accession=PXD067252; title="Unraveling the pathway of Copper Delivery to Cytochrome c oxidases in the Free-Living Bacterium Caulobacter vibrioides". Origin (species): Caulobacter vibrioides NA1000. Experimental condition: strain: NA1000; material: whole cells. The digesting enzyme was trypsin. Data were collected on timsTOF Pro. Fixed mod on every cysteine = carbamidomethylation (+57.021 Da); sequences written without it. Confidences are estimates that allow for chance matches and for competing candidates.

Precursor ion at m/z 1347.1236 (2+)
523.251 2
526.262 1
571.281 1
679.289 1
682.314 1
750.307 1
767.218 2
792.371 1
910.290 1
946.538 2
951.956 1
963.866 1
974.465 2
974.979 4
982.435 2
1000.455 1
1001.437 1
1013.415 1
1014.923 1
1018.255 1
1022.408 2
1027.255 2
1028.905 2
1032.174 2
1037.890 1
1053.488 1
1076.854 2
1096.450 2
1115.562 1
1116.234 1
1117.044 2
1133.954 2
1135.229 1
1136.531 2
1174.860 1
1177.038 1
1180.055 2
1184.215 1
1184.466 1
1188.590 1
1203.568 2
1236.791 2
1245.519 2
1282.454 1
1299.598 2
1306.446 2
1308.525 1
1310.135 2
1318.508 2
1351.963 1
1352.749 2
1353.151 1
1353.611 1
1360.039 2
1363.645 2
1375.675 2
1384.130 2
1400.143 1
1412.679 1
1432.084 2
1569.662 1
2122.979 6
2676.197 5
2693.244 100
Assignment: VGDALDPNTQIGPAVSEDQMETSYR (confidence 0.60); alternatively something else (confidence 0.40)
Annotated peaks:
526.26,y4
571.28,b6
1053.49,y19-NH3^2+
1245.52,y10
1569.66,y14
2122.98,y19
2693.24,parent